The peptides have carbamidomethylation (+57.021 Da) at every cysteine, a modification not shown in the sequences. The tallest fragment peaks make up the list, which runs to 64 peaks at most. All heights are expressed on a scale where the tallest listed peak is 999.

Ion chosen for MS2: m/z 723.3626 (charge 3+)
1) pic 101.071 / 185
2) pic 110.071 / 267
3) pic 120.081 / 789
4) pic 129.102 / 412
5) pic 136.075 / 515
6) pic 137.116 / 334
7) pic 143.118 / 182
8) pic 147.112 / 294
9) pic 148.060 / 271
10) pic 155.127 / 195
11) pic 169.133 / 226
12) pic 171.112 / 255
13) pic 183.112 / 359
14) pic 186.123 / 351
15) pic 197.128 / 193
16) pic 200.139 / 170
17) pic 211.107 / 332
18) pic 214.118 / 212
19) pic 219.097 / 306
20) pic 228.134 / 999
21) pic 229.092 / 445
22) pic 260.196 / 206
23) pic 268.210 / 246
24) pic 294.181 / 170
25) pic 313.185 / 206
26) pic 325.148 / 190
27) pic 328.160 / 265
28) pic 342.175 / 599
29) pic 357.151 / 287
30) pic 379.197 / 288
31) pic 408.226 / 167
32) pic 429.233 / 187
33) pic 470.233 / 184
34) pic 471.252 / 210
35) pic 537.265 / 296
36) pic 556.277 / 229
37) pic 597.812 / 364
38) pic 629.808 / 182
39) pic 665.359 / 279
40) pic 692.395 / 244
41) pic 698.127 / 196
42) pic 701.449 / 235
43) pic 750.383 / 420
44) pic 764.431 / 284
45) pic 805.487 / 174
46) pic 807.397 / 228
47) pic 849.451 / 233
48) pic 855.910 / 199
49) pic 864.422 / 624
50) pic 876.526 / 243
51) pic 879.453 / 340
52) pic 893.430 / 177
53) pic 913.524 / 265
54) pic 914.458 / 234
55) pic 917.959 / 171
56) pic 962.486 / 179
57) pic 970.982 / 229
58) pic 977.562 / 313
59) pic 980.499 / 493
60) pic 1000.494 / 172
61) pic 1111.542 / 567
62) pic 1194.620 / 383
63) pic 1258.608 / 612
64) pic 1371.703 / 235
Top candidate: LNNVNNQLFMTDVKENFK (confident, 99%)
Chemical formula: C95H150N26O30S; Monoisotopic mass: 2167.0732 Da; Matched intensity: 60%; Organism: Homo sapiens; Neutral mass: 2167.066 Da
Explained peaks:
228.13	b2
120.08	Imm-F
864.42	y14 2+
1258.61	y10
342.18	b3
1111.54	y9
980.50	y8
229.09	NN internal
750.38	y12 2+
129.10	y1-H2O
186.12	NV-CO internal
879.45	y7
211.11	b2-NH3
537.27	y4
147.11	y1
357.15	NNQ internal
764.43	y6
665.36	y5
328.16	NNV internal
1371.70	y11
556.28	y9 2+
970.98	y16 2+
807.40	y13 2+
214.12	NV internal
471.25	VKEN internal
855.91	y14-NH3 2+
325.15	b3-NH3
101.07	Imm-Q
470.23	NNQL internal
629.81	y10 2+
962.49	y8-H2O
200.14	a2
294.18	y2
408.23	y3

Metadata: The sample derives from Homo sapiens. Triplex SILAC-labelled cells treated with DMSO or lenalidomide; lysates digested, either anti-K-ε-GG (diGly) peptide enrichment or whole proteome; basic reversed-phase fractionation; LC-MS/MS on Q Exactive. Digestion: trypsin. Tandem mass spectra were obtained by HCD.